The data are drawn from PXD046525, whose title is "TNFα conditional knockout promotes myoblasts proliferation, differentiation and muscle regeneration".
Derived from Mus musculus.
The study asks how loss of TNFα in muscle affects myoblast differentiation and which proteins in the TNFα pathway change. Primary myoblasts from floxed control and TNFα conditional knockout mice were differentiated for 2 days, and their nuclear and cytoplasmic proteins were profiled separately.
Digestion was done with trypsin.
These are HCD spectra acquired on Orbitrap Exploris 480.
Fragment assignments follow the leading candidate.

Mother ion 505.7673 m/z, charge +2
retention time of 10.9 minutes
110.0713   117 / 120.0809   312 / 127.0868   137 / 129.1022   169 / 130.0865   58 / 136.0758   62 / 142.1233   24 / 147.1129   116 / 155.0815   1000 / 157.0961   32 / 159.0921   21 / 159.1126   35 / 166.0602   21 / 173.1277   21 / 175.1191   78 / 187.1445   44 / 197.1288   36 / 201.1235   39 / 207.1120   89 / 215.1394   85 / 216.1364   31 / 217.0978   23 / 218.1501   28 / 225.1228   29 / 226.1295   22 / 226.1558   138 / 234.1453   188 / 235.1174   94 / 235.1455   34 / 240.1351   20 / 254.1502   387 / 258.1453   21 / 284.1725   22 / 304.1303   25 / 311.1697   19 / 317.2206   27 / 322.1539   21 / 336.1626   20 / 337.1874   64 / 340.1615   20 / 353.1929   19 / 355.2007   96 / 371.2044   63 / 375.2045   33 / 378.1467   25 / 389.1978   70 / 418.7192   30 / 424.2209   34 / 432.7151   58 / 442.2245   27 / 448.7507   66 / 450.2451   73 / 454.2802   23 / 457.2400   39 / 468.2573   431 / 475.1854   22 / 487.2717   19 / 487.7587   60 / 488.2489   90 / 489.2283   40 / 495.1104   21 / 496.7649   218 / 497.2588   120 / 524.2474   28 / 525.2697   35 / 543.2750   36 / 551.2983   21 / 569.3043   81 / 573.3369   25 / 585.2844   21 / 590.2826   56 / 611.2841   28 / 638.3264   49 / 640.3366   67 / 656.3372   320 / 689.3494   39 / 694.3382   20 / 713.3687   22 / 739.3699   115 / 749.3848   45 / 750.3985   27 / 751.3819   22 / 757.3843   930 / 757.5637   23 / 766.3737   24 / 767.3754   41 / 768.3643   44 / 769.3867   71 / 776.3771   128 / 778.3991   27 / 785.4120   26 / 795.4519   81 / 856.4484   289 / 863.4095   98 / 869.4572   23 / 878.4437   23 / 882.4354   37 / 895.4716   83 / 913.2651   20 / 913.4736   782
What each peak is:
y1 +K: 147.1129
y2 +S: 234.1453
y3 +H: 371.2044
y4 +P: 468.2573
y5 +T: 569.3043
y6 +S: 656.3372
y7 +T: 757.3843
y8 +V: 856.4484
y9 +G: 913.4736
y9++: 457.2400
b2 +PG: 155.0815
b3 +V: 254.1502
b4 +T: 355.2007
b6 +ST: 543.2750
b7 +P: 640.3366
b8++ +H: 389.1978
b9++ +S: 432.7151
y1-H2O: 129.1022
y1-NH3: 130.0865
y2-H2O: 216.1364
y3-H2O: 353.1929
y4-H2O: 450.2451
y5-H2O: 551.2983
y6-H2O: 638.3264
y7-H2O: 739.3699
y9-H2O: 895.4716
b4-H2O: 337.1874
b5-H2O: 424.2209
b6-H2O: 525.2697
a2: 127.0868
a3: 226.1558
parent-H2O++: 496.7649
parent-NH3++: 497.2588
int(GV): 157.0961
int(VT-CO): 173.1277
int(VT): 201.1235
int(PH): 235.1174
int(GVT-H2O): 240.1351
int(GVT): 258.1453
int(PHS): 322.1539
imm. H: 110.0713
Leading candidate: PGVTSTPHSK
Match probability: 0.99
Formula: C43H71N13O15
Monoisotopic mass: 1009.5193 Da
Precursor mass error: +0.8 ppm
Matched intensity: 73%
Bond coverage: 9 of 9
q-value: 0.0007
Protein's organism: Mus musculus
Termini: one end was not made by the enzyme